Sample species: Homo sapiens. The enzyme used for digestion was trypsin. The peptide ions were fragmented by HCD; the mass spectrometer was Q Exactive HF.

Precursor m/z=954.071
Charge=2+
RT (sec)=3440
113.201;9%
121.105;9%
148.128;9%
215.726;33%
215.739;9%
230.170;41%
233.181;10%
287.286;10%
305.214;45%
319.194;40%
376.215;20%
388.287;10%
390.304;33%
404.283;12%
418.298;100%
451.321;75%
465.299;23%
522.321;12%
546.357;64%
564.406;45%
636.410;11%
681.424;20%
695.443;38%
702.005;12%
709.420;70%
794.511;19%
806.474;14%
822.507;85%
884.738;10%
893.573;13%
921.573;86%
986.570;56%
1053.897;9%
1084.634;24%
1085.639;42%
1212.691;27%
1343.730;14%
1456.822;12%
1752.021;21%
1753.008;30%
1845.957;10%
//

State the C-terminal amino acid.
The residue is lysine (K).

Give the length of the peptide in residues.
10 amino acid residues.

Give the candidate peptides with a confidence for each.
[TMTpro]-IQYLVYQMLK[TMTpro]
Certainty: 99%

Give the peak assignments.
whole tag (305.214) | a(1) (390.304) | b(1) (418.298) | y(1) (451.321) | b(2) (546.357) | y(2) (564.406) | a(3) (681.424) | y(3) (695.443) | b(3) (709.420) | a(4) (794.511) | y(4)-NH3 (806.474) | b(4) (822.507) | a(5) (893.573) | b(5) (921.573) | y(5) (986.570) | b(6) (1084.634) | y(6) (1085.639) | b(7) (1212.691) | b(8) (1343.730) | b(9) (1456.822)

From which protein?
Mitogen-activated protein kinase 13 (MAPK13, O15264), residues 127 to 136.